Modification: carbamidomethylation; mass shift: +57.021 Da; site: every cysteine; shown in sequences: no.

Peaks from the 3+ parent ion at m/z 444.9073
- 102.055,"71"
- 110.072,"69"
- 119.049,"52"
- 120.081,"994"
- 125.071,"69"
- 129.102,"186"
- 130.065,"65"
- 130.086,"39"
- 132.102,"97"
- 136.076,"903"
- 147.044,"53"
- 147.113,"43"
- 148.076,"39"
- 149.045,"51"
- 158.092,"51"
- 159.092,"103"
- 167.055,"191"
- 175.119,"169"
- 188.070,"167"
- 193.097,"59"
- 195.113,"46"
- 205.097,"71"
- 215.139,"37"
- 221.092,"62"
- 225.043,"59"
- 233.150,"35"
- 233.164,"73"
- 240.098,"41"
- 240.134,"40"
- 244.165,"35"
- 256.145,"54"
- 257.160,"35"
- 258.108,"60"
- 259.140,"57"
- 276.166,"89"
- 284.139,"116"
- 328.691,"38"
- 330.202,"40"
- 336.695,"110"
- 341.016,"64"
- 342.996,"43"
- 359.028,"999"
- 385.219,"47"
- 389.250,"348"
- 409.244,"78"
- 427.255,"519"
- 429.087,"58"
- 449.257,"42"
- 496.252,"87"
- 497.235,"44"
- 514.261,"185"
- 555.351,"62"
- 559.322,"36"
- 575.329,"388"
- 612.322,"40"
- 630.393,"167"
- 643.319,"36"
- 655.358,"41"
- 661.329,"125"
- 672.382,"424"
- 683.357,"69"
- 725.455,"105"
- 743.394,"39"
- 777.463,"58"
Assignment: KQQEFPWLTR, probability 99%
Calculated mass: 1331.6986 Da | Error: +1.1 ppm | Bond coverage: 8 of 9 | Source protein: 2-hydroxyacyl-CoA lyase 1 (hacl1, A0A8C4H9B8) | Protein positions: 556-565 | Order not shown by the fragments: K1-Q2
What each peak is:
  102.06 Imm-E
  120.08 b2-H2O(2+)
  158.09 y1-NH3
  159.09 Imm-W
  175.12 y1
  240.13 b2-NH3
  257.16 b2
  259.14 y2-NH3
  276.17 y2
  336.70 y5(2+)
  385.22 b3
  389.25 y3
  496.25 b4-H2O
  497.24 b4-NH3
  514.26 b4
  575.33 y4
  643.32 b5-H2O
  655.36 y5-NH3
  661.33 b5
  672.38 y5

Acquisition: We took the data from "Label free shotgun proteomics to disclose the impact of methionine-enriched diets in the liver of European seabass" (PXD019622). Taxonomy: Dicentrarchus labrax. Sample conditions: material: liver; time: 85 days of feeding. Protease for the digest: trypsin. Instrument of acquisition: Q Exactive.